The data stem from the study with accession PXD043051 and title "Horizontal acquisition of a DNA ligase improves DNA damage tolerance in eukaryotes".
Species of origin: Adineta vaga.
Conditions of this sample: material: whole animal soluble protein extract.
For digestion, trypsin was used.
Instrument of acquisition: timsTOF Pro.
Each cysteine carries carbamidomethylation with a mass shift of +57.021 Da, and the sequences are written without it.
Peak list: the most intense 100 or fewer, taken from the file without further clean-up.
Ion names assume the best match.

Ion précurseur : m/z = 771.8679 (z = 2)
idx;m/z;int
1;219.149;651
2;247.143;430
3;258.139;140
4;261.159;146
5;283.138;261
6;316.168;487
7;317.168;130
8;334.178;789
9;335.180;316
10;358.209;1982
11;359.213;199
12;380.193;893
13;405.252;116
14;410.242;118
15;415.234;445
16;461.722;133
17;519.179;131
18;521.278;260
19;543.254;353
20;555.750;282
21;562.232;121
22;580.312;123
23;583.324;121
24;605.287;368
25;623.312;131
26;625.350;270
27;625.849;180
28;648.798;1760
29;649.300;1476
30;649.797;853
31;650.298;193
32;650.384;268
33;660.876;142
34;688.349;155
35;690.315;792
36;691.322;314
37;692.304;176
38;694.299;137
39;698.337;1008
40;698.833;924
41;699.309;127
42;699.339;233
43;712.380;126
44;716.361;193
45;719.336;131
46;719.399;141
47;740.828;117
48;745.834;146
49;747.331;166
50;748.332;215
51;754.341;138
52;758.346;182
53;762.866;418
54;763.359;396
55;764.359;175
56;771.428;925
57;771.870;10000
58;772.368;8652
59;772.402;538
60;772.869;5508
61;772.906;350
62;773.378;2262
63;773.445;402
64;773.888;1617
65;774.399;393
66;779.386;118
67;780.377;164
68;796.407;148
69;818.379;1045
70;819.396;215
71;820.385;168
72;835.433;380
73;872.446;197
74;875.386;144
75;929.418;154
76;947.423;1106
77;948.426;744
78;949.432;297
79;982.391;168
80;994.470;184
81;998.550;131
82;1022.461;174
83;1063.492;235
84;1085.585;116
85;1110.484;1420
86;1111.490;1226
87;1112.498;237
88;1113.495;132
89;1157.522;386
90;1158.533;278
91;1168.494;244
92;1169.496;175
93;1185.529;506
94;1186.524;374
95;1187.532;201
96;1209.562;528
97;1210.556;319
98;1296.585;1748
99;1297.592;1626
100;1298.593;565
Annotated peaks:
771.870 parent++
772.368 parent++ isotope
772.869 parent++ 2nd isotope
773.378 parent++ 3rd isotope
358.209 y4
648.798 y11++
1296.585 y11
1297.592 y11 isotope
649.300 y11++ isotope
1110.484 y9
1111.490 y9 isotope
947.423 y8
698.337 y12++
698.833 y12++ isotope
649.797 y11++ 2nd isotope
334.178 b3
948.426 y8 isotope
219.149 a2
1298.593 y11 2nd isotope
1209.562 y10
1185.529 b9
316.168 b3-H2O
415.234 b4-H2O
247.143 b2
762.866 parent-H2O++
1186.524 b9 isotope
605.287 y10++
1210.556 y10 isotope
335.180 b3 isotope
949.432 y8 2nd isotope
555.750 y9++
521.278 y5
1168.494 b9-NH3
1112.498 y9 2nd isotope
699.339 y12++ 2nd isotope
1187.532 b9 2nd isotope
359.213 y4 isotope
650.298 y11++ 3rd isotope
994.470 a8
1169.496 b9-NH3 isotope
1022.461 b8
747.331 b6
929.418 y8-H2O
796.407 y7
261.159 y3
875.386 b7
1113.495 y9 3rd isotope
719.336 a6
779.386 y7-NH3
Peptide call: FVSVYEQFYPGGK with a sodium ion in place of a proton (+21.982 Da); the site is not settled
Match confidence: 0.90
Next best: -
Precursor neutral mass: 1541.721 Da